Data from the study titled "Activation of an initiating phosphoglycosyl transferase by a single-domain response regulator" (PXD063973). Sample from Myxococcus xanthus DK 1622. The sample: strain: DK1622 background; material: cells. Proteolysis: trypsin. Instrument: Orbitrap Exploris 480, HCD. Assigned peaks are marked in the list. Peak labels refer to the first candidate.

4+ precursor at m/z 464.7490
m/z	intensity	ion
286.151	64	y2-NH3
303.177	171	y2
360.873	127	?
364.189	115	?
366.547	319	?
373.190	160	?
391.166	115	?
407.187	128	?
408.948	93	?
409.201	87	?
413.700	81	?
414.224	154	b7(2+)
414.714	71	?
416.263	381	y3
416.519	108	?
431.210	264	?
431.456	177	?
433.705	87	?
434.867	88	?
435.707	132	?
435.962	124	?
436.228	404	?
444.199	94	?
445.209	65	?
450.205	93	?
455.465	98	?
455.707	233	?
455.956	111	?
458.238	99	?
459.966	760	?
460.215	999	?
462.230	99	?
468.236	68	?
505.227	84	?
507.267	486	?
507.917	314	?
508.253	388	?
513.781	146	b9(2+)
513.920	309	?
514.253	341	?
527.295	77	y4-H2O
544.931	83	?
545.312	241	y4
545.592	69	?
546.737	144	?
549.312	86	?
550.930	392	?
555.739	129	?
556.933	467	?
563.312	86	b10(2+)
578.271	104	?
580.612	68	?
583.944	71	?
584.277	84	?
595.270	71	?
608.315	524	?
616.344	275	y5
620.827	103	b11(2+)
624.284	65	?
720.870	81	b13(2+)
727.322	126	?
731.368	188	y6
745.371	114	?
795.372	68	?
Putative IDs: {"MRKPADKAQVDAELQR": "good"}
Mods: none; Elemental formula: C77H134N26O25S; Theoretical neutral mass: 1854.9734 Da; Error: -3.5 ppm; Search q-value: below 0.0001; Source protein: 1,4-alpha-glucan branching enzyme GlgB (glgB, Q1D654); Order not shown by the fragments: M1-K7, A8-Q9, Q15-R16
Likely also present: DAEHRGDEVTHTAFNR, 4+, precursor 464.47. Ions: 436.23 -> y3, 507.27 -> y4, 608.32 -> y5, 745.37 -> y6